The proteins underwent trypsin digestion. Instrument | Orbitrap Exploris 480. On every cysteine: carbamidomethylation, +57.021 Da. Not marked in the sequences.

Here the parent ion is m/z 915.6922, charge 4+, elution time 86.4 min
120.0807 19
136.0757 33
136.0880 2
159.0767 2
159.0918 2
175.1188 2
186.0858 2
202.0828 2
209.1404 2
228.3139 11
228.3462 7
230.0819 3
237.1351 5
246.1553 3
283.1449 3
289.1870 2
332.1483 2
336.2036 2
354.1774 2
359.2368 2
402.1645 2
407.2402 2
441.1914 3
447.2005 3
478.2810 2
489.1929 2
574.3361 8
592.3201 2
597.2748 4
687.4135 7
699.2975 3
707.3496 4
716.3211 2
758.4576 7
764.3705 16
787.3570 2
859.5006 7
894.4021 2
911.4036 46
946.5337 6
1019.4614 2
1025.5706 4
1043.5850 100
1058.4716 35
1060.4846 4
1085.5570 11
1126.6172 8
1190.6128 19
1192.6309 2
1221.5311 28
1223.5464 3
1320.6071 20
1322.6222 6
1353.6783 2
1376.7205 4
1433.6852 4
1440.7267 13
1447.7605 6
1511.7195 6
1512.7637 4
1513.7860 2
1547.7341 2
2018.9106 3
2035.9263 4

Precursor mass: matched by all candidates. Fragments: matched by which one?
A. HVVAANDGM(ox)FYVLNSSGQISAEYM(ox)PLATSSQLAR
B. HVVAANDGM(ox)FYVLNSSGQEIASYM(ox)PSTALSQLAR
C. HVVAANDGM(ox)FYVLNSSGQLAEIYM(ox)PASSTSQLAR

B
Ion matches (b and y): 22 for A, 27 for B and 19 for C.

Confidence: confident, 99%
Peak annotations:
120.0807 → immonium F
136.0757 → immonium Y
159.0767 → int AS
175.1188 → y1
186.0858 → int AN
202.0828 → int NS
209.1404 → a2
237.1351 → b2
246.1553 → y2
336.2036 → b3
354.1774 → b7^2
359.2368 → y3
402.1645 → int SGQE
407.2402 → b4
447.2005 → b9-H2O^2
478.2810 → b5
574.3361 → y5
592.3201 → b6
687.4135 → y6
707.3496 → b7
758.4576 → y7
764.3705 → b8
859.5006 → y8
911.4036 → b9
946.5337 → y9
1025.5706 → y10-H2O
1043.5850 → y10
1058.4716 → b10
1126.6172 → y11-CH4SO
1190.6128 → y11
1221.5311 → b11
1320.6071 → b12
1353.6783 → y12
1376.7205 → y13-CH4SO
1433.6852 → b13
1440.7267 → y13
1447.7605 → y14-CH4SO
1547.7341 → b14
2018.9106 → b19-NH3
2035.9263 → b19